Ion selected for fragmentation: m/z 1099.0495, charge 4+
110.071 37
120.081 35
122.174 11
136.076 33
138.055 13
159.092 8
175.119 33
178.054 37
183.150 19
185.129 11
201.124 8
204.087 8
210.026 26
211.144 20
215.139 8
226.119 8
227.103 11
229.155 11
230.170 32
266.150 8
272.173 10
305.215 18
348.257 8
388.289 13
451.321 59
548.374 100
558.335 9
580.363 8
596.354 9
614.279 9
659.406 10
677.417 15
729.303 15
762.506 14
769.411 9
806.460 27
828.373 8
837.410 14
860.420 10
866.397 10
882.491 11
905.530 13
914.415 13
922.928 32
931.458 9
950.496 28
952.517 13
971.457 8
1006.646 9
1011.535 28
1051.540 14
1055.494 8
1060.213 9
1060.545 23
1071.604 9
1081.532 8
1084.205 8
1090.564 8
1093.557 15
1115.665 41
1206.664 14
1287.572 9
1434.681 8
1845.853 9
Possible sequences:
1. YEATLEK[TMTpro]C[Carbamidomethyl]C[Carbamidomethyl]AEANPPAC[Carbamidomethyl]YGTVLAEFQPLVEEPK[TMTpro] 0.90
Chemical formula: C182[13C]14H304N42[15N]4O61S3
Precursor mass error: +1.7 ppm
Matched intensity: 40%
Cleavages seen: 9 of 32
Protein: Albumin (Alb, P07724)
Residues: 377-409
Species: Mus musculus
Annotated peaks: y2 548.374, y1 451.321, y7 1115.665, imm(F) 120.081, imm(Y) 136.076, b13++ 922.928, y4 806.460, intact tag 305.215, y3 677.417, b13-NH3++ 914.415, y5 905.530, y3-H2O 659.406, b20-NH3++ 1287.572, y7++ 558.335, int PPA 266.150, b14++ 971.457, b16++ 1055.494

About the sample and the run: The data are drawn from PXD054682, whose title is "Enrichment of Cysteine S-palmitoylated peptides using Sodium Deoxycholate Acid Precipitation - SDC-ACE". Organisms in this study: Acyrthosiphon pisum and Mus musculus. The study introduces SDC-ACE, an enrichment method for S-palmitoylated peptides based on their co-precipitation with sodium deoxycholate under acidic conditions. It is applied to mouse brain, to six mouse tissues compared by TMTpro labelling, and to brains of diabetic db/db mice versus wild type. Carbonate membrane enrichment, NEM blocking of free cysteines, Lys-C/trypsin digestion, TMTpro labelling, SDC acid precipitation, DTT de-palmitoylation and iodoacetamide alkylation, high-pH RP fractionation into 20 fractions; nanoLC C18, Orbitrap Exploris 480, HCD. Conditions of this sample: material: tissue membrane protein fraction (pooled TMT mix of six tissues); tmt channels: kidney, heart, brain, liver, brown adipose tissue, white adipose tissue (2 replicates each), tissue mixture; extract: SDC-ACE enriched de-palmitoylated peptides; method: TMTpro labelling, high pH RP fractionation, Orbitrap Exploris 480, HCD; fraction: high pH fraction 04. The digest was prepared with trypsin. The fragments were produced by HCD.